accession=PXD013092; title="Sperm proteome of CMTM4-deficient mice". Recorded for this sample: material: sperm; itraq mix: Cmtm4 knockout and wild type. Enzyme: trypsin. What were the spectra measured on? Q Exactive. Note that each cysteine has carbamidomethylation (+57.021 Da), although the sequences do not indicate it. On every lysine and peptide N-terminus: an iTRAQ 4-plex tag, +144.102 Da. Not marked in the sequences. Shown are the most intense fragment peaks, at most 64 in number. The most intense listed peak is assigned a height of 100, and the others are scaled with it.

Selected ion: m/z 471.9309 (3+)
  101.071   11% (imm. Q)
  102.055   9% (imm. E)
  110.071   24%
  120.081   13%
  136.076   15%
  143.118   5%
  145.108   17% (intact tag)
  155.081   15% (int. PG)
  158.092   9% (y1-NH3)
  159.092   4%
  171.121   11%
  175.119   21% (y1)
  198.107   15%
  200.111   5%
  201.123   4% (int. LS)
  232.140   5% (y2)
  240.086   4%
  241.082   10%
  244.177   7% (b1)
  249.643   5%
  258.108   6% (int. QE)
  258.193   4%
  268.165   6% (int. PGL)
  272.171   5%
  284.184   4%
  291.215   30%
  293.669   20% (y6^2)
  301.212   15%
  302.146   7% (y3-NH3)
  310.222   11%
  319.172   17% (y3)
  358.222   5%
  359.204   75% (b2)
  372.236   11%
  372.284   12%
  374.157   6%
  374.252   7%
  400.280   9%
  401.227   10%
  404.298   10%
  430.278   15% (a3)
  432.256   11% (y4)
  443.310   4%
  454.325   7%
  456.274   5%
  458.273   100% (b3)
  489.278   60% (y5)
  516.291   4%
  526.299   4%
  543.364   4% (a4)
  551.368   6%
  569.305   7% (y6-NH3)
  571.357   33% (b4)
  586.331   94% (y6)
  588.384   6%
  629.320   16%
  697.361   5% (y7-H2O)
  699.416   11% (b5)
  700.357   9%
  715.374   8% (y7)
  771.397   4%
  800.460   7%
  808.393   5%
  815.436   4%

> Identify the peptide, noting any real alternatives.
VDVIQEPGLSGR (prob. 0.99)

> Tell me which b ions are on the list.
b1, b2, b3, b4 and b5.

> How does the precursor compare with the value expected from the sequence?
Calculation gives m/z 471.9321, hence an error of -2.6 ppm.

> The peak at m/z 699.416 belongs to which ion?
The ion b5 accounts for m/z 699.416: the first 5 residues (VDVIQ), charge 1+.